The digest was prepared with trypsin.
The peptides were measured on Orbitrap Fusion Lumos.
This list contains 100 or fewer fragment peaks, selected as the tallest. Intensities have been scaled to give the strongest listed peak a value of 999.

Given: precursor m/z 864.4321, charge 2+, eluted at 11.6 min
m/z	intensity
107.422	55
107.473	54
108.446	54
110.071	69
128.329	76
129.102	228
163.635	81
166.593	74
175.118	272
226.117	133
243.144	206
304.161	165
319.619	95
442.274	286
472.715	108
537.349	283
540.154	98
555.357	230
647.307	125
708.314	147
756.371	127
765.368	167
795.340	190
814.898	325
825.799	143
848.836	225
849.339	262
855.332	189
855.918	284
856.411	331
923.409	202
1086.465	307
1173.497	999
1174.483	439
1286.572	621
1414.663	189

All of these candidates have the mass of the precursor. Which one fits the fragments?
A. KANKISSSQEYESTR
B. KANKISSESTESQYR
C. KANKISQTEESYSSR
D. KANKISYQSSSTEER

Candidate D. Matched b and y ions stand at 7 for A, 7 for B, 7 for C and 11 for D.

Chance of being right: 98%
What each peak is: 175.118 [y1]; 243.144 [internal-NK]; 304.161 [y2]; 442.274 [b4]; 537.349 [b5-H2O]; 555.357 [b5]; 708.314 [y6]; 795.340 [y7]; 855.918 [parent-NH3(2+)]; 923.409 [y8]; 1086.465 [y9]; 1173.497 [y10]; 1286.572 [y11]; 1414.663 [y12]